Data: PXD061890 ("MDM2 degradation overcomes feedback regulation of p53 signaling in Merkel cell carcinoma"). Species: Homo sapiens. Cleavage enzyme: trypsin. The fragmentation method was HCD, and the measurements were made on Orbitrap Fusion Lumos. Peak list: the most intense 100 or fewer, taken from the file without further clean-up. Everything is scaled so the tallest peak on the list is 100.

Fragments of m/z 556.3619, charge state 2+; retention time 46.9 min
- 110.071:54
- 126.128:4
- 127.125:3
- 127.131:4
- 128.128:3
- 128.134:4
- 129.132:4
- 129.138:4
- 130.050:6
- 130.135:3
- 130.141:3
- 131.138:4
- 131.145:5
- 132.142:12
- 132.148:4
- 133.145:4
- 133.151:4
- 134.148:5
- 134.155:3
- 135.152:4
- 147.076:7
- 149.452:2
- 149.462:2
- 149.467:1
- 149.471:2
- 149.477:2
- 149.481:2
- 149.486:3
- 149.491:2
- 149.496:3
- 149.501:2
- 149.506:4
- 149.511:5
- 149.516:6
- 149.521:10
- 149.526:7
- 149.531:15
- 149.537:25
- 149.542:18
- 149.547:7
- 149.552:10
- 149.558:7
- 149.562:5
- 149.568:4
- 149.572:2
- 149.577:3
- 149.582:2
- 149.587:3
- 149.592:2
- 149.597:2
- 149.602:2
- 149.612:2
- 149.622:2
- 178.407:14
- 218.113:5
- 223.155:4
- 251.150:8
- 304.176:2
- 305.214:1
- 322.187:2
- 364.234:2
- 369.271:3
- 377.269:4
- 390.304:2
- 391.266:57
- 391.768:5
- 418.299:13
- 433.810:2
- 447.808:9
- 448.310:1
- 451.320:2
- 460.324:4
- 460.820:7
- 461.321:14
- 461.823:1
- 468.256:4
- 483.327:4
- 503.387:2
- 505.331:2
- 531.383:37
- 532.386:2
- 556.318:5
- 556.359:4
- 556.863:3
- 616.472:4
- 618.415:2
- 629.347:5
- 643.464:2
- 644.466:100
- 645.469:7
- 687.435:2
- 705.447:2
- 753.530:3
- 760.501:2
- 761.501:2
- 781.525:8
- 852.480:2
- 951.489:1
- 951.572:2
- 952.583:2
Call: (tmtpro)-LIIHLAQ
Reliability: uncertain
Competing matches: (tmtpro)-LLLHLAQ, uncertain
Mass alone cannot separate the I and L versions.
Explained peaks (first sequence): [(110.071, "H immonium"), (126.128, "reporter"), (127.125, "reporter"), (127.131, "reporter"), (128.128, "reporter"), (128.134, "reporter"), (129.132, "reporter"), (129.138, "reporter"), (130.135, "reporter"), (130.141, "reporter"), (131.138, "reporter"), (131.145, "reporter"), (132.142, "reporter"), (132.148, "reporter"), (133.145, "reporter"), (133.151, "reporter"), (134.148, "reporter"), (134.155, "reporter"), (135.152, "reporter"), (147.076, "y1"), (218.113, "y2"), (223.155, "int(IH-28)"), (251.150, "int(IH)"), (305.214, "whole tag"), (322.187, "int(HLA)"), (364.234, "int(IIH)"), (390.304, "a1"), (391.266, "b4(2+)"), (391.768, "b4(2+)+i"), (418.299, "b1"), (447.808, "b5(2+)"), (448.310, "b5(2+)+i"), (468.256, "y4"), (483.327, "b6(2+)"), (503.387, "a2"), (531.383, "b2"), (532.386, "b2+i"), (556.359, "prec(2+)"), (556.863, "prec(2+)+i"), (616.472, "a3"), (644.466, "b3"), (645.469, "b3+i"), (753.530, "a4"), (781.525, "b4")]